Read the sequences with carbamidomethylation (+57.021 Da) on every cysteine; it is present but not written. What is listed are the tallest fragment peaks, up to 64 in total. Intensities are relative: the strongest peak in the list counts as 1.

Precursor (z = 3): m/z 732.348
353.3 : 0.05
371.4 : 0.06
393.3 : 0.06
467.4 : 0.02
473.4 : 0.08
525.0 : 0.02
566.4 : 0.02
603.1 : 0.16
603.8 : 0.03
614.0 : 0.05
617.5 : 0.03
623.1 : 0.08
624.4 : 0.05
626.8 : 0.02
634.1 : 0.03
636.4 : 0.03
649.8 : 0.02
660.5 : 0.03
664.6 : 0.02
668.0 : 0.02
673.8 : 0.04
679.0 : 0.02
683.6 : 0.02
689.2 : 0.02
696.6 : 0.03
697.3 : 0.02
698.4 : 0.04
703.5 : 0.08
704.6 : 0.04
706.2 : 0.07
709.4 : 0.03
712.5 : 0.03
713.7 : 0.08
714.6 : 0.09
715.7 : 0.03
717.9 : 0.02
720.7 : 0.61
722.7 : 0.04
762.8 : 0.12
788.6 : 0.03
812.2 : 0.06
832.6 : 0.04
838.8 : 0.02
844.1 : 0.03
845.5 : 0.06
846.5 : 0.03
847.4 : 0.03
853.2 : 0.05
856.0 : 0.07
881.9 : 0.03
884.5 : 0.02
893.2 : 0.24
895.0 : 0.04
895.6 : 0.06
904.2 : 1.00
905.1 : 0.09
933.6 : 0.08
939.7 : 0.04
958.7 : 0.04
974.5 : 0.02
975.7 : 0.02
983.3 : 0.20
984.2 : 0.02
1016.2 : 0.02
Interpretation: ETSAPSVQEPTLTETEPQTK and a sodium ion in place of a proton (+21.982 Da), position not fixed by the fragments, 0.90
Protein match: Microtubule-associated protein 2 (Map2, P20357)
Annotated peaks: y4 473.4 | y11²⁺ or b12-H2O²⁺ 623.1 | y6 703.5 | y6 isotope 704.6 | y13²⁺ 762.8 | y7 832.6 | y16²⁺ 904.2 | y8 933.6 | y18²⁺ 983.3

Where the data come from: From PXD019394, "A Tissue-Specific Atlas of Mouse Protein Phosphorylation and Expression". Species sampled: Mus musculus. Experimental condition: run type: fraction series; material: brain; extract: whole proteome, in-gel tryptic digest; fraction: 2. The protease here was trypsin. Spectra were recorded on LTQ Orbitrap using CID fragmentation. Fragments were measured at unit resolution, so match them within 0.5 m/z.